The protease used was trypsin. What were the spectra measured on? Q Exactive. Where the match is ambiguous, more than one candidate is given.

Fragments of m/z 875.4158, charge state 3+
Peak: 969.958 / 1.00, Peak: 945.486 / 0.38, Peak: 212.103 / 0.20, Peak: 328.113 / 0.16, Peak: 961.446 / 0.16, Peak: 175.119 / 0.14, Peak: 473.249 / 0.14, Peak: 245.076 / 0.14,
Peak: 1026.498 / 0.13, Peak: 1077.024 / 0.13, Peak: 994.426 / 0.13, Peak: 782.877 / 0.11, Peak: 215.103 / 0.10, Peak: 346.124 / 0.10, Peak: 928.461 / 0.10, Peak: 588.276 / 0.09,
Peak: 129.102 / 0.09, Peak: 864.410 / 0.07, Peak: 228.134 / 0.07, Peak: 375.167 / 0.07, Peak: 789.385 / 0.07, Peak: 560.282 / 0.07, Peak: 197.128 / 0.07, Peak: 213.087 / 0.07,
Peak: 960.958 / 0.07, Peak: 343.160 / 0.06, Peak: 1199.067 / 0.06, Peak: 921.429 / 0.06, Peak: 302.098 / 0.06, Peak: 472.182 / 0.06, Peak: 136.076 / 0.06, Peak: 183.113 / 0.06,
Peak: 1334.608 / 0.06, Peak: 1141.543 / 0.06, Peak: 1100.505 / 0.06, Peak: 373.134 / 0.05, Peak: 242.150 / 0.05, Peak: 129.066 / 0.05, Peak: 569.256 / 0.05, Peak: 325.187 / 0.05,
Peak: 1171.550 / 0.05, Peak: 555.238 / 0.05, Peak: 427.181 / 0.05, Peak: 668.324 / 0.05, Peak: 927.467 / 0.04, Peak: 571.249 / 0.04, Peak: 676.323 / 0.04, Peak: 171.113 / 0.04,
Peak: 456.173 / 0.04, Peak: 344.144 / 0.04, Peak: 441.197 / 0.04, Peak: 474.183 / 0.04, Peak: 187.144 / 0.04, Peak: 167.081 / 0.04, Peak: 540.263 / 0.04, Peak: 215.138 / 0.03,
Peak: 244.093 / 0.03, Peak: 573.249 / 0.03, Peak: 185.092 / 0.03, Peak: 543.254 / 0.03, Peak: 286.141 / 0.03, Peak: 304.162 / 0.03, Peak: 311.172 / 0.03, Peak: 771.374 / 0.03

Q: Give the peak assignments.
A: 129.066 b2; 136.076 imm(Y); 171.113 int(AV); 175.119 y1; 187.144 int(TL-CO); 197.128 int(TL-H2O); 212.103 int(PN); 215.103 int(VD); 215.138 int(TL); 228.134 b3; 244.093 int(AGD); 245.076 int(DE); 286.141 int(AVD); 304.162 y2; 325.187 int(LPN); 328.113 int(DET-H2O); 343.160 b4; 344.144 int(VDE); 346.124 int(DET); 375.167 int(PNY); 473.249 y9^2+; 555.238 b6-H2O; 573.249 b6; 588.276 int(PNYGGV); 668.324 b7-H2O; 676.323 y13^2+; 782.877 y16^2+; 864.410 y17^2+; 921.429 y18^2+; 927.467 y9-H2O; 928.461 y9-NH3; 945.486 y9; 960.958 y19-H2O^2+; 961.446 y19-NH3^2+; 969.958 y19^2+; 1026.498 y20^2+; 1077.024 y21^2+; 1141.543 y22^2+; 1171.550 y12-NH3; 1199.067 y23^2+; 1334.608 y13-NH3

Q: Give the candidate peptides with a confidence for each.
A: GAVDETLPNYGGVYAGDGSNAGVRER
Match confidence: high, 99%

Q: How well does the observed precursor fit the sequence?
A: Computed m/z 875.4160, giving -0.3 ppm error.